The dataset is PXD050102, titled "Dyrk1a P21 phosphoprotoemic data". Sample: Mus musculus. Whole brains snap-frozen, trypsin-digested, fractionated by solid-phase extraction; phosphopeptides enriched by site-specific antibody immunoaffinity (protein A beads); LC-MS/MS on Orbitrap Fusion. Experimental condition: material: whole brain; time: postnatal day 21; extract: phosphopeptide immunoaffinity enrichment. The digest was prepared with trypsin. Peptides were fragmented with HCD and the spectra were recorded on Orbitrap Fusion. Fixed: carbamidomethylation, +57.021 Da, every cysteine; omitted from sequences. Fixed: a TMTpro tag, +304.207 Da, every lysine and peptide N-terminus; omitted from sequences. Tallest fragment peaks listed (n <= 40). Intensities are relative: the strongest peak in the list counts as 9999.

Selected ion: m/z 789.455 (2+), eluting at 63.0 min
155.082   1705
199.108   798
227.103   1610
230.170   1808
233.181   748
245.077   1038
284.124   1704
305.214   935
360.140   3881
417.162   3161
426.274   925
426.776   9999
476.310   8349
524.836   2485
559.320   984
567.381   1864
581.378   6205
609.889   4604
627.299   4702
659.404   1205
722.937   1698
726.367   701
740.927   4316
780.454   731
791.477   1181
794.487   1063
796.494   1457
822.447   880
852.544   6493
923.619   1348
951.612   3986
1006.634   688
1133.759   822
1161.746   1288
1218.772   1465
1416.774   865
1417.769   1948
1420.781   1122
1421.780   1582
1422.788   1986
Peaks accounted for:
ion	m/z
y3 +PED	360.14
y4 +G	417.16
y6 +PL	627.30
y7 +V	726.37
b2 +KD	852.54
b3 +V	951.61
b4^2 +P	524.84
b5 +L	1161.75
b5^2	581.38
b6 +G	1218.77
b6^2	609.89
b8^2 +PE	722.94
y2-H2O	245.08
a3	923.62
a5	1133.76
parent-H2O^2	780.45
internal-GP	155.08
internal-PE-CO	199.11
internal-PE	227.10
internal-GPE	284.12
intact tag	305.21
Ranking: {"KDVPLGPED": "99%"}
Modified residues: only the fixed ones | Chemical formula: C58[13C]14H118N12[15N]4O22 | Intensity explained: 54% | Bonds covered: 6 of 8 | Taxon: Mus musculus | Cleavage: one end was not made by the enzyme | Order not shown by the fragments: K1-D2, P7-E8